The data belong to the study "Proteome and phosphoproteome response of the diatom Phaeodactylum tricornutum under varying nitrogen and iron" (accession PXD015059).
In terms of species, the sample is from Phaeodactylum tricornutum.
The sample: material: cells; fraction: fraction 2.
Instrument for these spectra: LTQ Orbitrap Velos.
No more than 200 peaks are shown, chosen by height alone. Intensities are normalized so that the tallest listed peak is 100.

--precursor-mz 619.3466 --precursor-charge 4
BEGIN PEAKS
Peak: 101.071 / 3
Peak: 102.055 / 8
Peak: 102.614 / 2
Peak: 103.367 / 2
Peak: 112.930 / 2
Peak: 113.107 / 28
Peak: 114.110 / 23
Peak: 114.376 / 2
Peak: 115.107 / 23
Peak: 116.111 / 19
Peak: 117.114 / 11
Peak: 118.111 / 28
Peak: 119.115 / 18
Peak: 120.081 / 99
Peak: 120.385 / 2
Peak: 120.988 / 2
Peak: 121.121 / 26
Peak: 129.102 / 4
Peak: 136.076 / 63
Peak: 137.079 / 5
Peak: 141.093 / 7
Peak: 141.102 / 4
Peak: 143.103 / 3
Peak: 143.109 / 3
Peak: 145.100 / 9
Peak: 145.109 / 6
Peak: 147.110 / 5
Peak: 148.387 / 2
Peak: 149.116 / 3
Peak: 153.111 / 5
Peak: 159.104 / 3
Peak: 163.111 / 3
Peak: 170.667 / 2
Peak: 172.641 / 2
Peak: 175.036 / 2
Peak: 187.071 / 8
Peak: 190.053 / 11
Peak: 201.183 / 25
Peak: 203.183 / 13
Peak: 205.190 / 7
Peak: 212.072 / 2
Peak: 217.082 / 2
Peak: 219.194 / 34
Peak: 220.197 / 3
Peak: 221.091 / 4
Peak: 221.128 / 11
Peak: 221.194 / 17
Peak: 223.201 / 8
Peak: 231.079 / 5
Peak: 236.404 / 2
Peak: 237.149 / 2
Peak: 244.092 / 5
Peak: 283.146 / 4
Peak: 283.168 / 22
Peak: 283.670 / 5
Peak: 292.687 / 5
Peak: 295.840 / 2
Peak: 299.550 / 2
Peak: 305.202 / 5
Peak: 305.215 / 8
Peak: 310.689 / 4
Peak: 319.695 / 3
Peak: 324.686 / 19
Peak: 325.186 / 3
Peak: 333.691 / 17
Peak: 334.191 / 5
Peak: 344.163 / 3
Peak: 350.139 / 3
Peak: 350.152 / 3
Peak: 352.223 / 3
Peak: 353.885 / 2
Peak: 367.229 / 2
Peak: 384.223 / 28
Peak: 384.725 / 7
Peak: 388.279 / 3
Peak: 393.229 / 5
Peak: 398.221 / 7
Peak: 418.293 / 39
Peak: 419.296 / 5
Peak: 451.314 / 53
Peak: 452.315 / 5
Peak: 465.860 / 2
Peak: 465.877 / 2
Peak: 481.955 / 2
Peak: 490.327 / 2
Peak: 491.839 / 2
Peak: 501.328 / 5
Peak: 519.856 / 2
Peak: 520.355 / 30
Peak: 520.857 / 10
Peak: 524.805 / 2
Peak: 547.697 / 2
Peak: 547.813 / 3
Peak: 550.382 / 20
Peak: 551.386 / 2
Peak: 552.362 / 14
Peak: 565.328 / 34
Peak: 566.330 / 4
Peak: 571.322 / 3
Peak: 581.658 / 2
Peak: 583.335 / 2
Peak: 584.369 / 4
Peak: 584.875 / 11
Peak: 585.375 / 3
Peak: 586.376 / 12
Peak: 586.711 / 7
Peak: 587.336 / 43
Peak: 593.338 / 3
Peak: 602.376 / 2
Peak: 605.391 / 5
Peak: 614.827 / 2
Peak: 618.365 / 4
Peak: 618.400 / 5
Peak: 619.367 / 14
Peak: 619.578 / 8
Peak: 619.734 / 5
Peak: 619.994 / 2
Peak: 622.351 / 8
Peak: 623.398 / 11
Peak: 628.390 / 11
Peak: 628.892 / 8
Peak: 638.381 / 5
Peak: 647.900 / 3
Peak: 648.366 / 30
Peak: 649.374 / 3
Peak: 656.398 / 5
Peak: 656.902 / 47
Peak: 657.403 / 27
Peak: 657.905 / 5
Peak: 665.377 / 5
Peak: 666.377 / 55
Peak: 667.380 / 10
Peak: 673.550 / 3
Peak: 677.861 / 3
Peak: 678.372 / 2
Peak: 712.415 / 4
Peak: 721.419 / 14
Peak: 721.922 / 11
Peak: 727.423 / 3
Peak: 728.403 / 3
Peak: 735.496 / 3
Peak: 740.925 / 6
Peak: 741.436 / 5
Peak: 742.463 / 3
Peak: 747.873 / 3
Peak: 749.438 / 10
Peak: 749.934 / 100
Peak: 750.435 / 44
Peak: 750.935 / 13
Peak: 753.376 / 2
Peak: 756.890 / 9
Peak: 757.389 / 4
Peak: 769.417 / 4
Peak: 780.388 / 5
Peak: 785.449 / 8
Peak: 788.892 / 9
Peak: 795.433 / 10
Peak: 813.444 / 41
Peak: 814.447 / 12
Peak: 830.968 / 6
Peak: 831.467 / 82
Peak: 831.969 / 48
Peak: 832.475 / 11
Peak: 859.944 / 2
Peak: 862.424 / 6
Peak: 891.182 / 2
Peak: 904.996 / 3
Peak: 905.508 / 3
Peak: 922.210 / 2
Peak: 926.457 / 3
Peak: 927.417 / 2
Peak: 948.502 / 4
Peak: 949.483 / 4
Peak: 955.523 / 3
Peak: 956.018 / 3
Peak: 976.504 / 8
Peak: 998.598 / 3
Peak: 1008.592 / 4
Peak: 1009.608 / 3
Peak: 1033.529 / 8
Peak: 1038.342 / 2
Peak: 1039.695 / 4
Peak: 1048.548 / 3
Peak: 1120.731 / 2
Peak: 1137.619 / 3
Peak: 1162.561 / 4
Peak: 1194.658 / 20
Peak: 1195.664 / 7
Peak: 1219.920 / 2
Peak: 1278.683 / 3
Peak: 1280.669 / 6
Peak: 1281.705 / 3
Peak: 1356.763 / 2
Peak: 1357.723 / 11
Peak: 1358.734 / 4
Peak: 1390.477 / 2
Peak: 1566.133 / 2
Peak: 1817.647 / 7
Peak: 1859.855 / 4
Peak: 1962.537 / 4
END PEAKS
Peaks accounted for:
m/z 451.314: y1
m/z 550.382: y2
m/z 491.839: y3++
m/z 1039.695: y4
m/z 520.355: y4++
m/z 584.875: y5++
m/z 628.390: y6++
m/z 656.902: y7++
m/z 721.419: y8++
m/z 749.934: y9++
m/z 831.467: y10++
m/z 904.996: y11++
m/z 955.523: y12++
m/z 418.293: b1
m/z 565.328: b2
m/z 666.377: b3
m/z 813.444: b4
m/z 976.504: b5
m/z 1033.529: b6
m/z 1162.561: b7
m/z 647.900: y7-H2O++
m/z 712.415: y8-H2O++
m/z 740.925: y9-H2O++
m/z 501.328: b2-CH4SO
m/z 602.376: b3-CH4SO
m/z 648.366: b3-H2O
m/z 749.438: b4-CH4SO
m/z 795.433: b4-H2O
m/z 638.381: a3
m/z 785.449: a4
m/z 948.502: a5
m/z 187.071: GE internal
m/z 217.082: SE internal
m/z 221.091: YG internal
m/z 244.092: GEG internal
m/z 490.327: GK(itraq8) internal
m/z 619.367: EGK(itraq8) internal
m/z 102.055: E immonium
m/z 136.076: Y immonium
m/z 305.215: tag ion
m/z 113.107: reporter
m/z 114.110: reporter
m/z 115.107: reporter
m/z 116.111: reporter
m/z 117.114: reporter
m/z 118.111: reporter
m/z 119.115: reporter
m/z 121.121: reporter
m/z 137.079: Y immonium iso1
m/z 419.296: b1 iso1
m/z 452.315: y1 iso1
m/z 520.857: y4++ iso1
m/z 551.386: y2 iso1
m/z 566.330: b2 iso1
m/z 585.375: y5++ iso1
m/z 628.892: y6++ iso1
m/z 649.374: b3-H2O iso1
m/z 657.403: y7++ iso1
m/z 657.905: y7++ iso2
m/z 667.380: b3 iso1
m/z 721.922: y8++ iso1
m/z 741.436: y9-H2O++ iso1
m/z 750.435: y9++ iso1
m/z 750.935: y9++ iso2
m/z 814.447: b4 iso1
m/z 831.969: y10++ iso1
m/z 832.475: y10++ iso2
m/z 905.508: y11++ iso1
m/z 956.018: y12++ iso1
Match: (itraq8)-LM(ox)TFYGEGSEGK(itraq8)VK(itraq8)
How sure: near certain, 99%
Chemical formula: C90[13C]21H180N25[15N]3O32S; Mass error: -3.3 ppm; Matched intensity: 59%; Backbone bonds with an ion: 13 of 13; Neutral mass: 2473.357 Da; Residues whose order the peaks leave open: none